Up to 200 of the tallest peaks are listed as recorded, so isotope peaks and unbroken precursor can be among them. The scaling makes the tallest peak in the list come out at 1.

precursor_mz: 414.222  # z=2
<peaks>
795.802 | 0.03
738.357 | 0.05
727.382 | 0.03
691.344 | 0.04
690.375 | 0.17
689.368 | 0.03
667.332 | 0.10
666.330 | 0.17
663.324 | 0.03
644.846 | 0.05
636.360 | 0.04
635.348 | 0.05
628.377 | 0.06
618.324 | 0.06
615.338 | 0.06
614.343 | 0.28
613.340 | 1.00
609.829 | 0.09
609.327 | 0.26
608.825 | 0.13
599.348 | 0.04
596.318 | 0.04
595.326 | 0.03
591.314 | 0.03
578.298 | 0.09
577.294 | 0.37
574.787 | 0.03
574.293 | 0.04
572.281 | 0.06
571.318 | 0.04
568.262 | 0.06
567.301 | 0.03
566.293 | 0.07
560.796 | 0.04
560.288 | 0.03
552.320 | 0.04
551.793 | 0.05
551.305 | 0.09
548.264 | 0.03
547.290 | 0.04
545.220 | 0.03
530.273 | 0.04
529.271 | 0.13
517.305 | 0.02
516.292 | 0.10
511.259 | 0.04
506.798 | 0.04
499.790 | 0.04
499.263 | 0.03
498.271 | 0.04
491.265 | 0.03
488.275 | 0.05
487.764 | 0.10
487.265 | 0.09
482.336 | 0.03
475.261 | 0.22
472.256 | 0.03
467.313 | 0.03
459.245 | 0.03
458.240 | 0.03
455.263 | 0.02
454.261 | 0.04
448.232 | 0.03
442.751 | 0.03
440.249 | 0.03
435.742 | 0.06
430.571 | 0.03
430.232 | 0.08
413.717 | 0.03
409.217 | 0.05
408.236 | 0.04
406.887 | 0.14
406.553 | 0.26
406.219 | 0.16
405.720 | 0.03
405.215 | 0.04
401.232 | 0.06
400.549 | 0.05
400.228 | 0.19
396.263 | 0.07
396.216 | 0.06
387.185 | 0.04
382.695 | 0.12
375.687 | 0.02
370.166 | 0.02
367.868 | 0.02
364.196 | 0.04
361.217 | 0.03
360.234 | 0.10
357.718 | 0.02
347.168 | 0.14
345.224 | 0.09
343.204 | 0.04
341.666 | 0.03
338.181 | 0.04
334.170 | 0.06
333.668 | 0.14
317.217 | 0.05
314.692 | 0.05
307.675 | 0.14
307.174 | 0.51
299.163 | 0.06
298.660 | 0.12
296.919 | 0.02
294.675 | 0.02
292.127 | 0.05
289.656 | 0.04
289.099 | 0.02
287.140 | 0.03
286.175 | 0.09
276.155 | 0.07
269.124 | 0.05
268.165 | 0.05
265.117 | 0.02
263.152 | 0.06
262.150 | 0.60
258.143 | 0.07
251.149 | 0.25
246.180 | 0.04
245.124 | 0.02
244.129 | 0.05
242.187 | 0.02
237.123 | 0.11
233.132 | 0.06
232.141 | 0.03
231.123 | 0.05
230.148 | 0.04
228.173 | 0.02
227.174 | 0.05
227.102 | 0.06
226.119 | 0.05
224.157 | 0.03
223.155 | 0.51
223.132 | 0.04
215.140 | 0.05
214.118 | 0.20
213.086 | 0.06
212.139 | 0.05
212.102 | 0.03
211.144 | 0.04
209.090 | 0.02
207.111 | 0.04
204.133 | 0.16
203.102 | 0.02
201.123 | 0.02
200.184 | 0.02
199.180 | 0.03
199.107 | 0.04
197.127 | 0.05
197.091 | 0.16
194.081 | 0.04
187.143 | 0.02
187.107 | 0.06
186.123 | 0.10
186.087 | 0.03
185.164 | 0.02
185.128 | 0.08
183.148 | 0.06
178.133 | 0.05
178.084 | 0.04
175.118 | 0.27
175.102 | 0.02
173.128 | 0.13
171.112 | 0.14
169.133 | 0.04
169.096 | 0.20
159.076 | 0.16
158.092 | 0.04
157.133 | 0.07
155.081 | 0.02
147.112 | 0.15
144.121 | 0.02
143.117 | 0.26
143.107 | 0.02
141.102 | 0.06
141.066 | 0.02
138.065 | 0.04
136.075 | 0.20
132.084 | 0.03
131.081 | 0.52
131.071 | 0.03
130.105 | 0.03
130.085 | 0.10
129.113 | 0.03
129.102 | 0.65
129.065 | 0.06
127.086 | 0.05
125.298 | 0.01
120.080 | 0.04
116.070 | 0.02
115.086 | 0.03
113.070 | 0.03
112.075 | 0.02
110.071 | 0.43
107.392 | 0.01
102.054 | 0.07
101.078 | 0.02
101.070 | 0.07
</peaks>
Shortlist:
* HISLDSR 90%
Modifications: none; Molecular formula: C34H58N12O12; Share of listed intensity explained: 19%; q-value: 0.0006
Annotated peaks: 110.071 is imm H, 129.113 is imm R, 158.092 is y(1)-NH3, 175.118 is y(1), 223.155 is a(2), 224.157 is a(2) M+1, 237.123 is y(4)-NH3++, 245.124 is y(2)-NH3, 251.149 is b(2), 262.150 is y(2), 263.152 is y(2) M+1, 338.181 is b(3), 405.215 is p-H2O++, 405.720 is p-H2O++ M+1, 566.293 is b(5), 567.301 is b(5) M+1, 577.294 is y(5), 578.298 is y(5) M+1, 690.375 is y(6)

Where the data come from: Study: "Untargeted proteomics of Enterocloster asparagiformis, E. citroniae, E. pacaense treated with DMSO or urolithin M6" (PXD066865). Sample details: material: cell lysate; treatment: vehicle (DMSO); time: 4 h. Digestion enzyme: trypsin. Note that the instrument was Orbitrap Fusion.